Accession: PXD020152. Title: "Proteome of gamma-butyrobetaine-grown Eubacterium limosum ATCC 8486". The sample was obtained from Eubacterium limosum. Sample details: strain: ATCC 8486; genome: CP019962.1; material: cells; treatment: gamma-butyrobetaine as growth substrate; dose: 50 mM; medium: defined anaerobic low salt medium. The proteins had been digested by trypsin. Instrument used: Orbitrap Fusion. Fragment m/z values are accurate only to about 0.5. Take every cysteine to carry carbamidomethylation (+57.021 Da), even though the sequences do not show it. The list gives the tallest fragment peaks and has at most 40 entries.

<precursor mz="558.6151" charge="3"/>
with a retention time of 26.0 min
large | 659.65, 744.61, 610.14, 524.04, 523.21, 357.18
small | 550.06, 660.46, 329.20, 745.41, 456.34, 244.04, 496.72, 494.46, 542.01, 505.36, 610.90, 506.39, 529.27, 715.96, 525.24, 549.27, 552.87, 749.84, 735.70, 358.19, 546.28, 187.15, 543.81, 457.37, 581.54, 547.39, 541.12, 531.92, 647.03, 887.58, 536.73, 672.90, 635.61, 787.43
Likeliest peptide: DAGIVGM(ox)GGATFPTHVK (confidence 90%)
Chemical formula: C73H116N20O23S; Calculated mass: 1672.8243 Da; Error: -0.5 ppm; Share of listed intensity explained: 58%; Observed mass: 1672.823 Da
Ion assignments: {"b2": 187.15, "b3": 244.04, "b4": 357.18, "b4 13C": 358.19, "b5": 456.34, "b5 13C": 457.37, "parent-18^3+": 552.87, "y12^2+": 610.14, "y13^2+": 659.65, "y14^2+": 715.96, "y15^2+": 744.61}